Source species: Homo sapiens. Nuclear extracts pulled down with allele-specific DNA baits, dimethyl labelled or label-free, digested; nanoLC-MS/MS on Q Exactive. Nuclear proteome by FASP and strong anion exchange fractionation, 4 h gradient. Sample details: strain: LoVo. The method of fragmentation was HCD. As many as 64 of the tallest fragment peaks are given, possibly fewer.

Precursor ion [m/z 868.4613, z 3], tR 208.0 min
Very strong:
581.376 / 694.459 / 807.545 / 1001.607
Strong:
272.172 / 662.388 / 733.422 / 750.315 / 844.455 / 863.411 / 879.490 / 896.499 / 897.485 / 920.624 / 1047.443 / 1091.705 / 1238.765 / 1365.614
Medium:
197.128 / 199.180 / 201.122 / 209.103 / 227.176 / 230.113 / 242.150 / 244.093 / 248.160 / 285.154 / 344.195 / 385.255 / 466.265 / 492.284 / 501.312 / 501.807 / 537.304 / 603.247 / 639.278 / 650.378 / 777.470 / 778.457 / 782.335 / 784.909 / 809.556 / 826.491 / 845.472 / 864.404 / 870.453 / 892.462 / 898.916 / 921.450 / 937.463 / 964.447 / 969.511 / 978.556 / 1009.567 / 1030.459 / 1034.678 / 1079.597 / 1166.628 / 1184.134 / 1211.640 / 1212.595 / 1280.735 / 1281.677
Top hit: AHSSGYFITQDSAFGNLILPVLPR (prob. 99%)
Mods: none; Formula: C120H183N31O34; Stretches of unproven order: A1-H2, S3-Y6, Q10-A13, P20-V21, P23-R24
Assignments: 197.128 internal PV, 199.180 internal LI-CO, 209.103 b2, 227.176 internal LI, 230.113 internal TQ, 244.093 internal QD, 272.172 y2, 285.154 internal GNL, 385.255 y3, 581.376 y5, 603.247 b6, 639.278 b12-NH3++, 694.459 y6, 750.315 b7, 807.545 y7, 863.411 b8, 898.916 b17++, 920.624 y8, 964.447 b9, 1034.678 y9, 1091.705 y10, 1238.765 y11, 1365.614 b13